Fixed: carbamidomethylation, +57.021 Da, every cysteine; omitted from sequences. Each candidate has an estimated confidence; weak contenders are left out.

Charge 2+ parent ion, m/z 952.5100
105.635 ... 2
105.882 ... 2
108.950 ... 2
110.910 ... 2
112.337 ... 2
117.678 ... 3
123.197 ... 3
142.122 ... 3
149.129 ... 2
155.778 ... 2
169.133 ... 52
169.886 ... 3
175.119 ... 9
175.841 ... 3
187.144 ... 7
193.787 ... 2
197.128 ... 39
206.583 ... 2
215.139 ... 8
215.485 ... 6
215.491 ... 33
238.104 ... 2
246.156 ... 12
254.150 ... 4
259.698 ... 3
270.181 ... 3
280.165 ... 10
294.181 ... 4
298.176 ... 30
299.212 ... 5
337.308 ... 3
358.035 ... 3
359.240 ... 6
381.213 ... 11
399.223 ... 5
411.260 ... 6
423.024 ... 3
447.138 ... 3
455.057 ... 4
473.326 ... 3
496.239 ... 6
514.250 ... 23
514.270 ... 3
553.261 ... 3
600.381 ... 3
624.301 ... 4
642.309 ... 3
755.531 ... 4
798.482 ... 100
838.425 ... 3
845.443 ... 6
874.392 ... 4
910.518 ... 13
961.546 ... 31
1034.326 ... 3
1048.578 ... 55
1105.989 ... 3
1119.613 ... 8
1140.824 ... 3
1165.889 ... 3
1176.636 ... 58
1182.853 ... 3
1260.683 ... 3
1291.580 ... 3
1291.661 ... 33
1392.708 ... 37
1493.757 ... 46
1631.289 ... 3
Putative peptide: LTPVTTDGASYPTQLIAR - 0.99
Formula: C84H138N22O28
Calculated monoisotopic mass: 1903.0051 Da
Bonds covered: 13 of 17
Protein: Sll0172 protein (sll0172, Q55558)
Observed mass: 1903.005 Da
Residues whose order the peaks leave open: L1-T2, P3-V4, P12-T13, Q14-L15
Peak identities: {"y1": 175.119, "y2": 246.156, "y3": 359.240, "y5": 600.381, "y7": 798.482, "y8": 961.546, "y9": 1048.578, "y10": 1119.613, "y11": 1176.636, "y12": 1291.661, "y13": 1392.708, "y14": 1493.757, "y16++": 845.443, "b2": 215.139, "b4": 411.260, "b2-H2O": 197.128, "b3-H2O": 294.181, "b9-H2O": 838.425, "a2": 187.144, "internal TPV-H2O": 280.165, "internal TPV": 298.176, "internal TPVT": 399.223, "internal PVTTD": 514.250}

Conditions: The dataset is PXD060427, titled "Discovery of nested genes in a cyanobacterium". The sample originates from Synechocystis sp. PCC 6803. The study combined ribosome profiling and deep proteomics to identify nested genes in the cyanobacterium Synechocystis sp. PCC 6803. FLAG-tagged proteins, including nested-gene products and their host-gene products, with sfGFP-FLAG as control, were expressed from a rhamnose-inducible plasmid and subjected to anti-FLAG co-immunoprecipitation in triplicate. Conditions of this sample: strain: PCC 6803; material: cells; genotype: wild type with plasmid pVZ322S expressing Slr1079-3xFLAG; treatment: bait: Slr1079-3xFLAG; time: 24 h after rhamnose induction; medium: CD medium (high-density cultivation); extract: anti-FLAG co-immunoprecipitation eluate. The protease used was trypsin. For these measurements the instrument was Q Exactive HF. The peak lists were processed by MaxQuant, which moves fragments of known charge to their 1+ m/z.